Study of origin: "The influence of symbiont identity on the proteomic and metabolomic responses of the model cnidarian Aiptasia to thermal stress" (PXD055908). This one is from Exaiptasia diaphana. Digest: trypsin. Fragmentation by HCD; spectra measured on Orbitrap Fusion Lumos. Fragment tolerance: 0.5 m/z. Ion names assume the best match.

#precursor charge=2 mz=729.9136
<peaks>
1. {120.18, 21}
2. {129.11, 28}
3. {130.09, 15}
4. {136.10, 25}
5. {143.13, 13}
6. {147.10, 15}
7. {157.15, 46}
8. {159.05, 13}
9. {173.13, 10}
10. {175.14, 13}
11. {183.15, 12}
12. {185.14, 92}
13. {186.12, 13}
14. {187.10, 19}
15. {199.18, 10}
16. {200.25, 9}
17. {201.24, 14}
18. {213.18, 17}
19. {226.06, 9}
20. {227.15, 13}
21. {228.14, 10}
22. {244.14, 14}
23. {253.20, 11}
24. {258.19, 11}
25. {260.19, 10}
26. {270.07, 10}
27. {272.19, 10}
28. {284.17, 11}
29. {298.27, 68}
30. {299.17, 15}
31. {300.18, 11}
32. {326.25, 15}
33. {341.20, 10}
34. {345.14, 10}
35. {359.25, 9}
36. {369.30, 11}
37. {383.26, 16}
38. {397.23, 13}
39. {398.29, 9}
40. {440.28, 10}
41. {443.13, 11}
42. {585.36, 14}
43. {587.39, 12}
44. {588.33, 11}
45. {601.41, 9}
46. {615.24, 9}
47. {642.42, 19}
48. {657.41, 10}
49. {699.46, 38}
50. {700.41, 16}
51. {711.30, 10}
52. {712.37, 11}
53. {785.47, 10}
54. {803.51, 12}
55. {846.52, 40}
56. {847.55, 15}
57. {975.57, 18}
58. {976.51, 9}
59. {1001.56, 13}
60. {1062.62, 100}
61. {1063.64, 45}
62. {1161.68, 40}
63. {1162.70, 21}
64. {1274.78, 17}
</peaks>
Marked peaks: 1062.62 = y10, 185.14 = b2, 298.27 = b3, 157.15 = a2, 1063.64 = y10 isotope, 1161.68 = y11, 846.52 = y8, 699.46 = y7, 129.11 = y1-H2O, 120.18 = imm. F, 1162.70 = y11 isotope, 642.42 = y6, 975.57 = y9, 1274.78 = y12, 700.41 = y7 isotope, 147.10 = y1, 847.55 = y8 isotope, 585.36 = y5, 397.23 = b4, 369.30 = a4, 260.19 = y2, 976.51 = y9 isotope, 359.25 = y3
Proposed sequence: AILVSEFGGPEVLK (firm)
Modifications: none | Calculated mass: 1457.8130 Da | Precursor mass error: -0.2 ppm | Bonds covered: 11 of 13 | Source protein: Enoyl reductase (ER) domain-containing protein (A0A913XLA6) | Protein positions: 7-20 | Measured neutral mass: 1457.813 Da | Residues the ladder does not order: A1-I2, P10-E11